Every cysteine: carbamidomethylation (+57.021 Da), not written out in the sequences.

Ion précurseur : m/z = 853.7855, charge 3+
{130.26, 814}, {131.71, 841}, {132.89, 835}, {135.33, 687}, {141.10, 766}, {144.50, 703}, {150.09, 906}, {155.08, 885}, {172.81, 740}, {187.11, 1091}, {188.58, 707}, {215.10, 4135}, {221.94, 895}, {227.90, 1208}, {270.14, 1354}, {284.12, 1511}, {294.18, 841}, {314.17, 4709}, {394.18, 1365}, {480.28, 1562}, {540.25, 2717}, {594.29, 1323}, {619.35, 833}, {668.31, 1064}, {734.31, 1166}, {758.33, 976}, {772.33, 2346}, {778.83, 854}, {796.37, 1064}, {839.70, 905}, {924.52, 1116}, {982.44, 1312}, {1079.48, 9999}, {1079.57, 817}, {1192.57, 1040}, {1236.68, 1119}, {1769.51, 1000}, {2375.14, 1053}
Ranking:
1) DVVLTQTPLSLSIIPGEMASISCK [high]
Modifications: only the fixed ones | Chemical formula: C111H191N27O37S2 | Calculated mass: 2558.3336 Da | Intensity explained: 56% | Bonds covered: 8 of 23 | Order taken from the database: D1-V2, L4-I13, G16-E17, M18-A19, S20-I21, S22-K24
Matched peaks: 394.18 = y3, 594.29 = y5, 796.37 = y7, 982.44 = y9, 1079.48 = y10, 540.25 = y10^2, 1192.57 = y11, 215.10 = b2, 314.17 = b3, 1236.68 = b12-H2O, 187.11 = a2, 155.08 = PG internal, 284.12 = PGE internal

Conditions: The peptides come from proteins digested with trypsin. Mass spectrometer: Q Exactive.